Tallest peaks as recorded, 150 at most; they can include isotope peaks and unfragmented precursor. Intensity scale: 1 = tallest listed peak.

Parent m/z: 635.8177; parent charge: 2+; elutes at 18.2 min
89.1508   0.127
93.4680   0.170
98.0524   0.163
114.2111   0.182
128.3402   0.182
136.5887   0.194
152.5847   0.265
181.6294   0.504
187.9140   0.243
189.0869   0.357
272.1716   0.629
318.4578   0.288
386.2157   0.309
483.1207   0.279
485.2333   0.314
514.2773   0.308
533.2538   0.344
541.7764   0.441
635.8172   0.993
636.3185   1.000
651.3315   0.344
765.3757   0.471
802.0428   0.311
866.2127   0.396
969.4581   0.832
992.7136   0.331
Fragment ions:
| m/z | ion |
|---|---|
| 189.0869 | b2 |
| 272.1716 | y2 |
| 386.2157 | y3 |
| 485.2333 | y8 2+ |
| 514.2773 | y4 |
| 541.7764 | y9 2+ |
| 635.8172 | precursor 2+ |
| 636.3185 | precursor 2+ iso1 |
| 651.3315 | y5 |
| 765.3757 | y6 |
| 969.4581 | y8 |
Leading candidate: STLGFNHQNPR (0.99)
Modified residues: none
Chemical formula: C54H83N19O17
Theoretical neutral mass: 1269.6214 Da
Mass error: -0.5 ppm
Explained intensity: 60%
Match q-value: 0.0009
Observed mass: 1269.621 Da
Residues whose order the peaks leave open: S1-T2, G4-F5, P10-R11

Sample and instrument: The origin of the sample is Arabidopsis thaliana. Experimental condition: material: seedlings; time: 1 week old; genotype: gyf-1 complemented with pGYF1-GYF1-GFP; treatment: GFP-Trap pull-down; extract: GFP-Trap immunoprecipitate, on-bead digest. Digestion protease: trypsin. Fragmentation by HCD; spectra measured on Orbitrap Eclipse.